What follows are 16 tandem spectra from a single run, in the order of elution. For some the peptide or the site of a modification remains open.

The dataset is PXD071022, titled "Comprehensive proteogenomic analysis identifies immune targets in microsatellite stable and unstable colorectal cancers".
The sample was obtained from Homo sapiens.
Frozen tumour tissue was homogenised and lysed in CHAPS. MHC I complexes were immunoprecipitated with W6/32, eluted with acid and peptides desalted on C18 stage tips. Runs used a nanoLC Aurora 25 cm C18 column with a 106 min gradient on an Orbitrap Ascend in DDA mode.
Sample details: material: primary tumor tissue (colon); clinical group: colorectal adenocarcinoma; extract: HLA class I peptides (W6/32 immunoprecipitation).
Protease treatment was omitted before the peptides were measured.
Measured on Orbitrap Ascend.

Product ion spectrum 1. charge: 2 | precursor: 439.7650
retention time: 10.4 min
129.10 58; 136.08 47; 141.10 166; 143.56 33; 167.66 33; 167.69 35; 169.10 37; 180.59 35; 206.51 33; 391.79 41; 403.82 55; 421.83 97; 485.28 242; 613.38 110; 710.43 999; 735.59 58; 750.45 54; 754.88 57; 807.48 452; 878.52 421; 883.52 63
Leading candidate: APPKPARAA, probability 0.95
Interpreted peaks: [(710.43, "y7"), (807.48, "y8"), (878.52, "precursor"), (485.28, "y5"), (141.10, "a2"), (613.38, "y6"), (169.10, "b2")]

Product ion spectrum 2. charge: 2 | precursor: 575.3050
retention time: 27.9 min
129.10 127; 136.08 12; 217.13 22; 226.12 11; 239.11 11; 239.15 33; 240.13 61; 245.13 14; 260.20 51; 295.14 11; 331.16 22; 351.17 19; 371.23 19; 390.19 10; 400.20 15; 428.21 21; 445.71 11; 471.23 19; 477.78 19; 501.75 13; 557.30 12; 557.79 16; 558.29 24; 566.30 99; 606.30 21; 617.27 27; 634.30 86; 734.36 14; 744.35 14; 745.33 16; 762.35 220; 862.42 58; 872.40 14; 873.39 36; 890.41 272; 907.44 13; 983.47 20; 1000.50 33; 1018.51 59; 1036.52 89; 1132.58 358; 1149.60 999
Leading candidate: QRDAYQQKL, probability 0.99
Interpreted peaks: [(1149.60, "precursor"), (890.41, "b7"), (762.35, "b6"), (566.30, "precursor-H2O^2"), (634.30, "b5"), (1018.51, "b8"), (862.42, "a7"), (260.20, "y2"), (873.39, "b7-NH3"), (1000.50, "b8-H2O"), (617.27, "b5-NH3"), (606.30, "a5"), (471.23, "b4"), (371.23, "y3-NH3"), (745.33, "b6-NH3"), (400.20, "b3"), (744.35, "b6-H2O"), (734.36, "a6"), (872.40, "b7-H2O"), (136.08, "imm. Y"), (445.71, "b7^2")]

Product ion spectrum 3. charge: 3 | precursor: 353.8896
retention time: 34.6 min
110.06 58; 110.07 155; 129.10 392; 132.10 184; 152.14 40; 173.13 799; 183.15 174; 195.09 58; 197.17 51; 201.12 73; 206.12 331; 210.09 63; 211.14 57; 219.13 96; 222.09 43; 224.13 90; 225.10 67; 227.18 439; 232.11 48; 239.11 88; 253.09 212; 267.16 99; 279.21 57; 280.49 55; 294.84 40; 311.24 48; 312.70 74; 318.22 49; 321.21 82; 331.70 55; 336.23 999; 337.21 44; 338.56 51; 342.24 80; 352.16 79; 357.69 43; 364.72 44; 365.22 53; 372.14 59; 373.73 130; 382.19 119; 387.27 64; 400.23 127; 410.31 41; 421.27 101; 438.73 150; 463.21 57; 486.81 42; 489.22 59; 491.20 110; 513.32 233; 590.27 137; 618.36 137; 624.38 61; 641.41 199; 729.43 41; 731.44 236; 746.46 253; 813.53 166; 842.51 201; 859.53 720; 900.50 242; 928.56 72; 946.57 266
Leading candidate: SLKERVKSL, probability 0.90
Interpreted peaks: [(173.13, "a2"), (859.53, "y7"), (731.44, "y6"), (513.32, "int KERV"), (842.51, "y7-NH3"), (132.10, "y1"), (421.27, "b7^2"), (219.13, "y2"), (201.12, "b2"), (928.56, "b8"), (486.81, "y8^2")]

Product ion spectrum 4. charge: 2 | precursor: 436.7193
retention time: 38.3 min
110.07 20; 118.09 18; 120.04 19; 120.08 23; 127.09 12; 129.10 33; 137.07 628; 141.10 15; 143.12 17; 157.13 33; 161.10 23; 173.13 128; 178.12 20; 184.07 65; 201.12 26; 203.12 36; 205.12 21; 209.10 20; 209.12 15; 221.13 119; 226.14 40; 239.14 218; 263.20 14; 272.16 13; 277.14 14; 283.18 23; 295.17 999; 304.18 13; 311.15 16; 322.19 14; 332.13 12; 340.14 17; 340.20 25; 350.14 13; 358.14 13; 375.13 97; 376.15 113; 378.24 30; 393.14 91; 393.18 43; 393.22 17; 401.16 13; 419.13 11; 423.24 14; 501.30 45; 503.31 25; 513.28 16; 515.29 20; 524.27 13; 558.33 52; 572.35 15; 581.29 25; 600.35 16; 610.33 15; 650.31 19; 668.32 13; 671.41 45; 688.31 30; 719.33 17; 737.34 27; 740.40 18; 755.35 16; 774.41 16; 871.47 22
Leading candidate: ALAHMGSSV, probability 0.85
Interpreted peaks: [(157.13, "a2"), (688.31, "y7"), (737.34, "b8-H2O"), (581.29, "b6"), (205.12, "y2"), (110.07, "imm. H"), (650.31, "b7-H2O"), (118.09, "y1"), (393.22, "b4"), (755.35, "b8"), (668.32, "b7"), (524.27, "b5")]

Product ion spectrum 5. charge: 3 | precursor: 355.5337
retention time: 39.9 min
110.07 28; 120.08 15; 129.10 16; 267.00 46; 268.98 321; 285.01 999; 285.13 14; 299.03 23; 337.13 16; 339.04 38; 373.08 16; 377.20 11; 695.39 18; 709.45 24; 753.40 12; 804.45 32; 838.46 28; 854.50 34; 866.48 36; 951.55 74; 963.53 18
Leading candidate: TPLERAQHL, probability 0.90
Interpreted peaks: [(866.48, "y7"), (110.07, "imm. H"), (963.53, "y8"), (753.40, "y6"), (377.20, "y6^2")]

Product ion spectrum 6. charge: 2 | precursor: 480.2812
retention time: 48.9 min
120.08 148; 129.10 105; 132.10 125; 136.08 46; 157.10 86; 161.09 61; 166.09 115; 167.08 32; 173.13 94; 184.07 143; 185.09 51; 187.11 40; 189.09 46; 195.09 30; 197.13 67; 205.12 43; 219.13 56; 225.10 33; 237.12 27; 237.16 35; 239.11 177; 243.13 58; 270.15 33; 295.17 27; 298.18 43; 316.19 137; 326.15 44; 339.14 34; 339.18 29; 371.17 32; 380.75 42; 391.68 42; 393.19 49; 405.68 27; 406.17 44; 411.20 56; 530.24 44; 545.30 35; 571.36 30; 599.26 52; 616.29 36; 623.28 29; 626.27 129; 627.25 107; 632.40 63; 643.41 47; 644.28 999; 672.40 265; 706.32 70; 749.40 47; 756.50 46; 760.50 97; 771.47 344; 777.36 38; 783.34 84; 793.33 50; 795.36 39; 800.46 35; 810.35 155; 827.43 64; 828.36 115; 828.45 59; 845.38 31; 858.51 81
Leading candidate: TSVTRPSVL, probability 0.98
Interpreted peaks: [(771.47, "y7"), (672.40, "y6"), (132.10, "y1"), (858.51, "y8"), (161.09, "a2"), (828.45, "b8"), (189.09, "b2"), (545.30, "b5"), (800.46, "a8"), (270.15, "b3-H2O"), (571.36, "y5")]
Probable second peptide in the scan: THSFGNPSI (2+, m/z 480.23): y2 219.13, b2 239.11, y3 316.19, b3 326.15, b5 530.24, b6 644.28, b8 828.36

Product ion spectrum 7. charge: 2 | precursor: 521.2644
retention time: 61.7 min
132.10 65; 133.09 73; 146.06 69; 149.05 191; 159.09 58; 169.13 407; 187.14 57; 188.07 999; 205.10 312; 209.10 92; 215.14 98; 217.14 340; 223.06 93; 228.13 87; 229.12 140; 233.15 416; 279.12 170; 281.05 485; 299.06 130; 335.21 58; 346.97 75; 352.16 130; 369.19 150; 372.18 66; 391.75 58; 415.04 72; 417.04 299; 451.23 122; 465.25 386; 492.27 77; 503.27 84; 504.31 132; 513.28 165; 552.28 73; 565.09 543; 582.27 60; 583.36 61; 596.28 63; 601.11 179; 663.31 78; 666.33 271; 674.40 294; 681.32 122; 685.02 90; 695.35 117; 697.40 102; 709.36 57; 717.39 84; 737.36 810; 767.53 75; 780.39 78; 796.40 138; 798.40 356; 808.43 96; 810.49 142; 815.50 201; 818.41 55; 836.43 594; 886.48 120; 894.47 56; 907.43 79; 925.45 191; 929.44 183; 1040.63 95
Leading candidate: no reliable match

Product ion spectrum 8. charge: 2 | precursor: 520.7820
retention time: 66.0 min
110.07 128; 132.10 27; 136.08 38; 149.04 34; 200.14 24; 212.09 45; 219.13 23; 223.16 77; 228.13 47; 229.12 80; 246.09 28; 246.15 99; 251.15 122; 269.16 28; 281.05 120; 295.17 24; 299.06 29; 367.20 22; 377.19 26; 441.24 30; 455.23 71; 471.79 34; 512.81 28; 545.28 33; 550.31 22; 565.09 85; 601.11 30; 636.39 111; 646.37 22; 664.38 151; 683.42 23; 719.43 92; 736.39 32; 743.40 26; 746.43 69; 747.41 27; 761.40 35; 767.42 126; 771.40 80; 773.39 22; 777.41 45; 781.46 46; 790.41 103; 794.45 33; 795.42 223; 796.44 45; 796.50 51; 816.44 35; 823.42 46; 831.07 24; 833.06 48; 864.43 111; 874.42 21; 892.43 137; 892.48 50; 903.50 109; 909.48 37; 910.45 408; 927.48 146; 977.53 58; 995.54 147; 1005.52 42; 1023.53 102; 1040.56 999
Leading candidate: HLKDGIMNL, probability 0.99
Interpreted peaks: [(1040.56, "precursor"), (795.42, "b7"), (664.38, "b6"), (892.43, "b8-NH3"), (110.07, "imm. H"), (767.42, "a7"), (251.15, "b2"), (636.39, "a6"), (903.50, "y8"), (790.41, "y7"), (246.15, "y2"), (229.12, "y2-NH3"), (223.16, "a2"), (455.23, "b8^2"), (228.13, "y2-H2O"), (777.41, "b7-H2O"), (132.10, "y1"), (377.19, "y3"), (646.37, "b6-H2O"), (773.39, "y7-NH3")]

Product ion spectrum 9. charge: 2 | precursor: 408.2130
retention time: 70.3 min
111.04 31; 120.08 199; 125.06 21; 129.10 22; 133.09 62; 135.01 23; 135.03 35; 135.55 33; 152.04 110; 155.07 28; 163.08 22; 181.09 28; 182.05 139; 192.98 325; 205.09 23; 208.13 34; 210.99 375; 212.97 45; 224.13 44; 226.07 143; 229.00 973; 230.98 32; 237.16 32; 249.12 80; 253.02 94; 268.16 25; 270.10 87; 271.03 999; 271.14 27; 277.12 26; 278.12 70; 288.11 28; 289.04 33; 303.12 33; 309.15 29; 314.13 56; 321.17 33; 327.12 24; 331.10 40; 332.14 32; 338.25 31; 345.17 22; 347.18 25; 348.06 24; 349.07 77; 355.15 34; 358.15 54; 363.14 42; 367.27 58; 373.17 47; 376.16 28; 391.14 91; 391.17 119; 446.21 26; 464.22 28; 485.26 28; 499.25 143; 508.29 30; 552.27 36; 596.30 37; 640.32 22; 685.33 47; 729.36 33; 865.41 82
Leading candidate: unassigned

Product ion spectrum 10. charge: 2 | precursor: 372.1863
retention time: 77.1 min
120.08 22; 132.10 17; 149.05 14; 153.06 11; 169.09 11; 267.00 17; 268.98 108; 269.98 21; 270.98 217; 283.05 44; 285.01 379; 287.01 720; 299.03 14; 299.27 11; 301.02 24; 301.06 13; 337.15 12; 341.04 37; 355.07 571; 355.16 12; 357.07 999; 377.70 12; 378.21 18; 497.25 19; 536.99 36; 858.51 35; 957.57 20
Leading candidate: no peptide assigned

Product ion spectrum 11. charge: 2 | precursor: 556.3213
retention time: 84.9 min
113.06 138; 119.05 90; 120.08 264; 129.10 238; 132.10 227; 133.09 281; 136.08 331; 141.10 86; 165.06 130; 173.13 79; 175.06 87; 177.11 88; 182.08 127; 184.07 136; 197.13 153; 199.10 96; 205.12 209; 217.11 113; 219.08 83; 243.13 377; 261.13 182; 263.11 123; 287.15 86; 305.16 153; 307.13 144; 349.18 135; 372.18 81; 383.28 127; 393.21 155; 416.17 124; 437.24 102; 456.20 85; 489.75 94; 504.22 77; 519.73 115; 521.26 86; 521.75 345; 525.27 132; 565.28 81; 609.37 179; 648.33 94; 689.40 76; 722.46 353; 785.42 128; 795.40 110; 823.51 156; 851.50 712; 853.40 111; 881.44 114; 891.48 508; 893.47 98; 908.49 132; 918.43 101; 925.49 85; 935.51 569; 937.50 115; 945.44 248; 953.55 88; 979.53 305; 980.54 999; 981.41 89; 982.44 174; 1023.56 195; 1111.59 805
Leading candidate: LLRPELEEL, probability 0.95
Interpreted peaks: [(980.54, "b8"), (851.50, "b7"), (243.13, "y2-H2O"), (722.46, "b6"), (132.10, "y1"), (609.37, "b5"), (823.51, "a7"), (383.28, "b3"), (372.18, "y3-H2O")]

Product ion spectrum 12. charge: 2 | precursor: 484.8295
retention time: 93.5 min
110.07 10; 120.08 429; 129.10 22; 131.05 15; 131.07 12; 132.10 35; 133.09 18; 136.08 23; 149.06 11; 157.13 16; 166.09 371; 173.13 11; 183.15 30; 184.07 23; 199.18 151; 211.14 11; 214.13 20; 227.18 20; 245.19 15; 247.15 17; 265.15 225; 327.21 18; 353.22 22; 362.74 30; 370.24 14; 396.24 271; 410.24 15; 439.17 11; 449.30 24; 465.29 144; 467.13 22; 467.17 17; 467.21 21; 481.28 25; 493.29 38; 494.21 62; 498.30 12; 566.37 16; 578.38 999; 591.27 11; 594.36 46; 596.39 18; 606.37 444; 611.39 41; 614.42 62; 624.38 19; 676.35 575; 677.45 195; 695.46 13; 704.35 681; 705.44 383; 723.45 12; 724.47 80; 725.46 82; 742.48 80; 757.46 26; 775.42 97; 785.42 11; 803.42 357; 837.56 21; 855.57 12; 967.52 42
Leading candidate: no peptide assigned

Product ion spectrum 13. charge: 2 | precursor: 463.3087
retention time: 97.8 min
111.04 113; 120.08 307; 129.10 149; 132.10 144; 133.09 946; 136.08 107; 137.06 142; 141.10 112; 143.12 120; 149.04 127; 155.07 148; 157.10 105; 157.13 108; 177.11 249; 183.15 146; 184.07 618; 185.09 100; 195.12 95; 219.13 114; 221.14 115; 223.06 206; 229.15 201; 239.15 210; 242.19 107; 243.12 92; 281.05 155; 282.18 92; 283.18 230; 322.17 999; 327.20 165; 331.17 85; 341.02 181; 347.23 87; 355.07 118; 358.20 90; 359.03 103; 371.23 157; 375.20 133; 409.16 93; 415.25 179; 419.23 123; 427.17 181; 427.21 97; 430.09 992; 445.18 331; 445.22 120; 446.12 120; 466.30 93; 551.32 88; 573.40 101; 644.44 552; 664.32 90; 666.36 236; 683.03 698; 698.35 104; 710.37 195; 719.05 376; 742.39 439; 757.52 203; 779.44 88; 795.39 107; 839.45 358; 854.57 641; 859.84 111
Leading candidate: APIALLKSL, probability 0.99
Interpreted peaks: [(854.57, "y8"), (644.44, "y6"), (757.52, "y7"), (132.10, "y1"), (219.13, "y2"), (141.10, "a2"), (573.40, "y5"), (466.30, "b5"), (282.18, "b3"), (347.23, "y3")]

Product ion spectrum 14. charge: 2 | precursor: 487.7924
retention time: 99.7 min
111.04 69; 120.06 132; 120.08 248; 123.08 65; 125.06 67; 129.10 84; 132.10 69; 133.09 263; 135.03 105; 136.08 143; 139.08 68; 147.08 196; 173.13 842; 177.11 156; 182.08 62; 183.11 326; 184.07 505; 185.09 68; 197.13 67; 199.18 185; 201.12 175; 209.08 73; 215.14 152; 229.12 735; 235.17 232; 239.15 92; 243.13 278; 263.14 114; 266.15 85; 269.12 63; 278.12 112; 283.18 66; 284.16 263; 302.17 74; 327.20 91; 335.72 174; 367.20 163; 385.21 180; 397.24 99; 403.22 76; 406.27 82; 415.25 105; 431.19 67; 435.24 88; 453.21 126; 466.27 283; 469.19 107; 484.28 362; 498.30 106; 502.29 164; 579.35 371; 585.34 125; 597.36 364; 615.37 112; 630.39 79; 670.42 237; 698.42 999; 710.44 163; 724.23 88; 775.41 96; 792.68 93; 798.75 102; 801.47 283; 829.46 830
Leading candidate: unidentified

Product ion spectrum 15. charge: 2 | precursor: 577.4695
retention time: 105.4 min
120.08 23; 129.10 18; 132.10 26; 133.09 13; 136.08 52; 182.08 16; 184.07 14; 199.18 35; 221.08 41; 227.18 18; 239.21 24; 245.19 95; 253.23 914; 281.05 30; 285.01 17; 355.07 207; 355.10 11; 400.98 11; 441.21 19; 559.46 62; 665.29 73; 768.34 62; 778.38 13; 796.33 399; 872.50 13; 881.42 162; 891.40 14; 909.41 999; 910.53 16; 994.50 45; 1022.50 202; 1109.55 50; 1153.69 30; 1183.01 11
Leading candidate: none found

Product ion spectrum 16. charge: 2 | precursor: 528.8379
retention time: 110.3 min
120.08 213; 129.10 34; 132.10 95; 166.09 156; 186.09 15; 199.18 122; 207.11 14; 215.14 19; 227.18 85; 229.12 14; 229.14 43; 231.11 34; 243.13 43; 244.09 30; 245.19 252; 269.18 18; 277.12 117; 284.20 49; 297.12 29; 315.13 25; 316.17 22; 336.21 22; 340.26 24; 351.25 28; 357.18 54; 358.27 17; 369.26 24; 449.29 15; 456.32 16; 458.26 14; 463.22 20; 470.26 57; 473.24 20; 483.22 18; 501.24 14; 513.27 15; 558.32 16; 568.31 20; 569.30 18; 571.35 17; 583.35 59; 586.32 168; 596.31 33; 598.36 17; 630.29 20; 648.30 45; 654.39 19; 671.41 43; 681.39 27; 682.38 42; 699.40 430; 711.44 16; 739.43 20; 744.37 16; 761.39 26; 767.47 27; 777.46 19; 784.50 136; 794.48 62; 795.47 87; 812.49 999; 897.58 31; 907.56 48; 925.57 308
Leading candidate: TLSGNILIII, probability 0.60; ITKLDQILL, probability 0.20; LLGNSTLILI, probability 0.05; LLGNSTIILL, probability 0.05
Interpreted peaks under the best match: [(812.49, "b8"), (699.40, "b7"), (925.57, "b9"), (245.19, "y2"), (586.32, "b6"), (784.50, "a8"), (132.10, "y1"), (795.47, "b8-NH3"), (227.18, "y2-H2O"), (794.48, "b8-H2O"), (907.56, "b9-H2O"), (671.41, "a7"), (682.38, "b7-NH3"), (897.58, "a9"), (681.39, "b7-H2O"), (340.26, "y3-H2O"), (568.31, "b6-H2O"), (473.24, "b5"), (215.14, "b2"), (569.30, "b6-NH3"), (358.27, "y3"), (558.32, "a6")]